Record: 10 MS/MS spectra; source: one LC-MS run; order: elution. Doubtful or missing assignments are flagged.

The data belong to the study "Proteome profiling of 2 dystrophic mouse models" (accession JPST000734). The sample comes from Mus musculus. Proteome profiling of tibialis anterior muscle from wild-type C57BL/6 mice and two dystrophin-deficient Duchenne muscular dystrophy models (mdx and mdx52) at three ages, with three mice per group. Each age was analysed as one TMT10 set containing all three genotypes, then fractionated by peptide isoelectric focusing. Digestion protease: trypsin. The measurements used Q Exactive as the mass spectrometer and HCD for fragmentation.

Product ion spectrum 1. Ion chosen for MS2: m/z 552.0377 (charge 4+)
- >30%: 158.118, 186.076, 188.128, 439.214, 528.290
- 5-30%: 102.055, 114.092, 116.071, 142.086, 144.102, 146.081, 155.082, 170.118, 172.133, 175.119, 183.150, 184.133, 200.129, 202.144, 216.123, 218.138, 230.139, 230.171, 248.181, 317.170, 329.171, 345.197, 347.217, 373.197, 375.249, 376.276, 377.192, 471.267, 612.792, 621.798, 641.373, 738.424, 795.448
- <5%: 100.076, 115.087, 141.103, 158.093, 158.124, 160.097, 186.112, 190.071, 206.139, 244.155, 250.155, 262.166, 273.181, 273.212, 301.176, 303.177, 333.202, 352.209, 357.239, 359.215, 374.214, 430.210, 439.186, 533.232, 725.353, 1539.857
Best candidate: (tmt)-N(deam)GDRGETGPAGPAGPIGPAGAR, 0.99
Elemental formula: C89[13C]4H150N29[15N]O32
Error: +3.6 ppm
Share of listed intensity explained: 25%
Neutral mass: 2204.122 Da
Ions assigned: 102.055: imm E; 158.093: y1-NH3; 175.119: y1; 230.171: tag ion; 303.177: y3; 345.197: b1; 374.214: y4; 430.210: b6++; 471.267: y5; 528.290: y6; 612.792: b11-H2O++; 621.798: b11++; 641.373: y7; 725.353: b14-H2O++; 738.424: y8; 795.448: y9

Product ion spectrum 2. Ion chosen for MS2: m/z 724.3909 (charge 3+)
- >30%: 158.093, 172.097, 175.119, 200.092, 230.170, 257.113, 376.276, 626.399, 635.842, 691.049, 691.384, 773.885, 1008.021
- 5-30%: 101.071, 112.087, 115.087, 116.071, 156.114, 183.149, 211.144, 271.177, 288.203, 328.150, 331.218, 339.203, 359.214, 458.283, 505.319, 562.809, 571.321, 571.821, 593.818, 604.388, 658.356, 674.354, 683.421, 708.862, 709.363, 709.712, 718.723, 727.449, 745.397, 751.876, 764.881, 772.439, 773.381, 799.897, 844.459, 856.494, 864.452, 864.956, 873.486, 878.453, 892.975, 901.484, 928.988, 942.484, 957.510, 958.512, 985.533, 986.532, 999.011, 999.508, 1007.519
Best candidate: (tmt)-VGASK(succ)EEREETPIQLR, 0.85
Elemental formula: C89[13C]4H156N25[15N]O33
Error: +3.5 ppm
Share of listed intensity explained: 46%
Neutral mass: 2170.151 Da
Ions assigned: 101.071: imm Q; 112.087: imm R-NH3; 158.093: y1-NH3; 175.119: y1; 230.170: tag ion; 271.177: y2-NH3; 288.203: y2; 328.150: internal ETP; 339.203: internal PIQ; 562.809: y9-NH3++; 571.321: y9++; 571.821: y9++ isotope; 593.818: b8++; 626.399: y5; 635.842: y10++; 727.449: y6; 772.439: b5; 773.381: b11++; 856.494: y7; 873.486: a6; 878.453: b13++; 901.484: b6; 942.484: b14++; 985.533: y8; 986.532: y8 isotope

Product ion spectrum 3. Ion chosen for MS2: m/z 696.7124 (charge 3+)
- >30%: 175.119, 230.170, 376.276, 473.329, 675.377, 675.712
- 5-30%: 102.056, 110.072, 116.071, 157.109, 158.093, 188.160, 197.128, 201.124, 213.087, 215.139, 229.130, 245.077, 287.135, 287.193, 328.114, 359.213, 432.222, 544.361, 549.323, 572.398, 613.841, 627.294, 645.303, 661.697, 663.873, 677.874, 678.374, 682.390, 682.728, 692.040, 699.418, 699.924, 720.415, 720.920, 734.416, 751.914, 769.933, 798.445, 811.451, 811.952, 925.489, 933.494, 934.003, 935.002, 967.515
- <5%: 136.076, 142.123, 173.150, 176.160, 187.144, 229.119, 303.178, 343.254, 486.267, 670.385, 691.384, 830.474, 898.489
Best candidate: (tmt)-GQDD(-h2o)LK(tmt)EQLAM(ox)VER, 0.45; or (tmt)-GQD(-h2o)DLK(tmt)EQLAM(ox)VER, 0.45
Same sequence; the site is what is uncertain.
Neutral mass: 2087.115 Da
Ions assigned for the leading candidate: 102.056: imm E; 157.109: y1-H2O; 158.093: y1-NH3; 175.119: y1; 230.170: tag ion; 287.135: y2-NH3; 287.193: b1; 486.267: y4-CH4SO; 549.323: b6++; 613.841: b7++; 627.294: b4; 670.385: y6-CH4SO; 675.377: parent-CH4SO+++; 675.712: parent-CH4SO+++ isotope; 677.874: b8++; 678.374: b8++ isotope; 734.416: b9++; 769.933: b10++; 798.445: y7-CH4SO

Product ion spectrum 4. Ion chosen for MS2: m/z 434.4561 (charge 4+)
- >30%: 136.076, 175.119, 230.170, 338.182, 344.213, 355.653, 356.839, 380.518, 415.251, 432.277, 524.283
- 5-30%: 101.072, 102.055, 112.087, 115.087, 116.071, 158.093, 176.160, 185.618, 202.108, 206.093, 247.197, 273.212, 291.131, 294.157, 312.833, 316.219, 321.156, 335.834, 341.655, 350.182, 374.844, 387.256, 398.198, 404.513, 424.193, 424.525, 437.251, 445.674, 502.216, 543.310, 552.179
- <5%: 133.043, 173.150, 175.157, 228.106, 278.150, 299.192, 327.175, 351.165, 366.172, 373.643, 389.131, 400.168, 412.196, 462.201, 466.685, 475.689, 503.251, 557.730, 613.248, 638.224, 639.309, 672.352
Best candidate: not identified
Neutral mass: 1733.795 Da

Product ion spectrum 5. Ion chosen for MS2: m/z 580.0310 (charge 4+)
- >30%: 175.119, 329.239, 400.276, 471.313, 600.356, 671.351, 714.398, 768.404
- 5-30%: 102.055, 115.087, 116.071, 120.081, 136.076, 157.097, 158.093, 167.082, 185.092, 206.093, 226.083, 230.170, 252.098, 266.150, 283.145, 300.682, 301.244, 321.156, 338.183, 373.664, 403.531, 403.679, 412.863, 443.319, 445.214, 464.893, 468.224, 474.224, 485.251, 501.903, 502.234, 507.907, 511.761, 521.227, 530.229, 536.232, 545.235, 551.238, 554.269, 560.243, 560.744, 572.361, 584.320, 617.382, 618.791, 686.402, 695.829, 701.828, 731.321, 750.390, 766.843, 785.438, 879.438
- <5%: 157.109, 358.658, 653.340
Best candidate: (tmt)-VAAENAAGVGEPSEPSVFYR and a calcium ion in place of two protons (+37.947 Da), position not fixed by the fragments, 0.90
Neutral mass: 2316.095 Da
Ions assigned: 102.055: imm E; 120.081: imm F; 136.076: imm Y; 157.097: internal GV; 157.109: y1-H2O; 158.093: y1-NH3; 167.082: internal PS-H2O; 175.119: y1; 185.092: internal PS; 230.170: tag ion; 301.244: a1; 321.156: y2-NH3; 329.239: b1; 338.183: y2; 400.276: b2; 443.319: a3; 468.224: y3-NH3; 471.313: b3; 485.251: y3; 551.238: y9-H2O++; 560.243: y9++; 560.744: y9++ isotope; 572.361: a4; 584.320: y4; 600.356: b4; 653.340: y5-H2O; 671.351: y5; 686.402: a5; 714.398: b5; 731.321: y13++; 750.390: y6-H2O; 766.843: y14++; 768.404: y6; 785.438: b6

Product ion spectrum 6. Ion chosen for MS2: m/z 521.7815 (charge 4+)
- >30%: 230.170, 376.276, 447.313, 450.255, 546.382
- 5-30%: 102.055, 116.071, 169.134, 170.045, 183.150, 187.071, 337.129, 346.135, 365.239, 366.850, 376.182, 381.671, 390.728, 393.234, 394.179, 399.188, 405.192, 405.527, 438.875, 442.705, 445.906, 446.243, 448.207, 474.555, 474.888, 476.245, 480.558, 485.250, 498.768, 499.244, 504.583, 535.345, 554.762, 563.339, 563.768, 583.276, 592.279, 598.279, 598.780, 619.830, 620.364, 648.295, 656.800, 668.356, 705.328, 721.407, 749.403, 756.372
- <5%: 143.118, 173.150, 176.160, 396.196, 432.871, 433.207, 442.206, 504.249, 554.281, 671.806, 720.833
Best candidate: none found
Neutral mass: 2083.097 Da

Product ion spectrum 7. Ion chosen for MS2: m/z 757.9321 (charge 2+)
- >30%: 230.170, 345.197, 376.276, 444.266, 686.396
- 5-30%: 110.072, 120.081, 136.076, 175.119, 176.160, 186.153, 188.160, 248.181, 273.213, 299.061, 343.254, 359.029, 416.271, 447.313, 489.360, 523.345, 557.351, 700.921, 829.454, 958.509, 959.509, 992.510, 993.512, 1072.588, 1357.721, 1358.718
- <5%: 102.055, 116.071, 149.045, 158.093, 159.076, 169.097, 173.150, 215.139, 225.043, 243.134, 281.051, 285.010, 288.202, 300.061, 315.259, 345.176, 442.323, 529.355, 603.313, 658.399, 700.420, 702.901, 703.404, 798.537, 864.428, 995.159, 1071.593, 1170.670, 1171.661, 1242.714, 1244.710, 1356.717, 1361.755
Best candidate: (tmt)-DVIE(me)EYFK(tmt), 0.85
Elemental formula: C66[13C]8H113N11[15N]2O20
Error: +4.1 ppm
Share of listed intensity explained: 62%
Neutral mass: 1513.850 Da
Ions assigned: 102.055: imm E; 120.081: imm F; 136.076: imm Y; 230.170: tag ion; 345.197: b1; 376.276: y1; 416.271: a2; 444.266: b2; 523.345: y2; 529.355: a3; 557.351: b3; 829.454: b5; 958.509: y5; 959.509: y5 isotope; 992.510: b6; 993.512: b6 isotope; 1071.593: y6; 1170.670: y7

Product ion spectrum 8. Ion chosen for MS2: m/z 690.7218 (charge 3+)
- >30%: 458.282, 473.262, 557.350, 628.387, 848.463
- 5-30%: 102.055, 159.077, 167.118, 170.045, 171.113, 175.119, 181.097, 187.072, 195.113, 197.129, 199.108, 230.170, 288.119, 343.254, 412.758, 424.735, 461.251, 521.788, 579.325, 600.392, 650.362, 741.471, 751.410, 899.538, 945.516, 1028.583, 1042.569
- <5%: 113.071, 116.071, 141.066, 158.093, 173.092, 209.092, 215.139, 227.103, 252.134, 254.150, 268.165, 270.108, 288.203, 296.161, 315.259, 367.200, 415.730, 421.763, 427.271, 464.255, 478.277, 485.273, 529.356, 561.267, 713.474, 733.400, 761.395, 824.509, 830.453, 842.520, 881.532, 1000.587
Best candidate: (tmt)-LDVAITGEPPPTATW(kyn)LR, 0.90
Elemental formula: C91[13C]4H153N22[15N]O28
Error: +3.7 ppm
Share of listed intensity explained: 94%
Neutral mass: 2069.144 Da
Ions assigned: 102.055: imm E; 141.066: internal TG-H2O; 158.093: y1-NH3; 159.077: internal TG; 167.118: internal PP-CO; 171.113: internal VA; 173.092: internal TA; 175.119: y1; 181.097: internal PT-H2O; 187.072: internal GE; 195.113: internal PP; 197.129: internal IT-H2O; 199.108: internal PT; 209.092: internal EP-H2O; 215.139: internal IT; 227.103: internal EP; 230.170: tag ion; 270.108: internal TGE-H2O; 288.119: internal TGE; 288.203: y2; 296.161: internal PPT; 315.259: a1; 343.254: b1; 367.200: y6-H2O++; 415.730: y7-H2O++; 424.735: y7++; 458.282: b2; 461.251: y3-NH3; 464.255: y8-H2O++; 473.262: y8++; 478.277: y3; 521.788: y9++; 529.356: a3; 557.350: b3; 561.267: internal PTATW(kyn); 579.325: y4; 600.392: a4; 628.387: b4; 650.362: y5; 713.474: a5; 733.400: y6-H2O; 741.471: b5; 751.410: y6; 824.509: b6-H2O; 830.453: y7-H2O; 842.520: b6; 848.463: y7; 881.532: b7-H2O; 899.538: b7; 945.516: y8; 1000.587: a8; 1028.583: b8; 1042.569: y9

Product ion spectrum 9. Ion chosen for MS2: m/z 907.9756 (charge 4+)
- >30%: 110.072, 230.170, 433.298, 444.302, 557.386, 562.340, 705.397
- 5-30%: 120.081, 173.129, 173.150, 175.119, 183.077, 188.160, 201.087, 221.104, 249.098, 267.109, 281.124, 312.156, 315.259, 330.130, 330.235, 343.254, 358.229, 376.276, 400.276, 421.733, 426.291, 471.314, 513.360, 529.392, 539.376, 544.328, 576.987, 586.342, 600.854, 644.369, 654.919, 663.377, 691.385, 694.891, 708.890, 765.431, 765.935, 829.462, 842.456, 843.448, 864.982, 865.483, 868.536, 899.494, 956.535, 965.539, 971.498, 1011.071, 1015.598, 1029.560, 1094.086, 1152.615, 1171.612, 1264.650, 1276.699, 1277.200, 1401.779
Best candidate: (tmt)-QIDQEK(tmt)SELQASLEEAEASLEHE(me)EGK(tmt), 0.90
Elemental formula: C146[13C]12H257N36[15N]3O57
Error: +0.2 ppm
Share of listed intensity explained: 69%
Neutral mass: 3627.873 Da
Ions assigned: 110.072: imm H; 183.077: internal EA-H2O; 201.087: internal EA; 230.170: tag ion; 249.098: internal EH-H2O; 267.109: internal EH; 281.124: internal HE(me); 330.130: internal EEA; 330.235: a1; 358.229: b1; 376.276: y1; 421.733: y5++; 433.298: y2; 471.314: b2; 544.328: y3-H2O; 562.340: y3; 586.342: b3; 600.854: b6++; 644.369: b7++; 705.397: y4; 708.890: b8++; 765.431: b9++; 765.935: b9++ isotope; 829.462: b10++; 842.456: y5; 843.448: b5; 864.982: b11++; 865.483: b11++ isotope; 899.494: b12-H2O++; 956.535: b13-NH3++; 971.498: y6; 1029.560: b14++; 1094.086: b15++; 1171.612: y8; 1264.650: b19-NH3++

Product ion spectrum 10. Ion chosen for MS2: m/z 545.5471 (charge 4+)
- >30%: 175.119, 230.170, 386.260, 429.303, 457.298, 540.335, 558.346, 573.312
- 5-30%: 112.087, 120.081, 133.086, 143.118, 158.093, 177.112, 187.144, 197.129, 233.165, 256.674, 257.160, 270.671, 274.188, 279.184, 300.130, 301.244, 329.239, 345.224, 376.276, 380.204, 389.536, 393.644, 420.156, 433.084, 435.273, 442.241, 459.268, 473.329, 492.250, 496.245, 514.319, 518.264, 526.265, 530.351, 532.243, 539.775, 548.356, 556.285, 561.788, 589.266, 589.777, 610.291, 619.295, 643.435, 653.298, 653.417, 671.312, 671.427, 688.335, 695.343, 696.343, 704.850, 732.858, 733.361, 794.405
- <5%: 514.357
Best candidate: (tmt)-VGATLTGIGELVLDNNAVR with a calcium ion in place of two protons (+37.947 Da); the site is not settled, 0.90
Neutral mass: 2178.159 Da
Ions assigned: 112.087: imm R-NH3; 158.093: y1-NH3; 175.119: y1; 230.170: tag ion; 257.160: y2-NH3; 274.188: y2; 300.130: internal NNA; 301.244: a1; 329.239: b1; 345.224: y3; 386.260: b2; 429.303: a3; 442.241: y4-NH3; 457.298: b3; 459.268: y4; 526.265: y9++; 530.351: a4; 540.335: b4-H2O; 556.285: y5-NH3; 558.346: b4; 573.312: y5; 610.291: y11-H2O++; 619.295: y11++; 643.435: a5; 653.417: b5-H2O; 671.427: b5; 695.343: y13-H2O++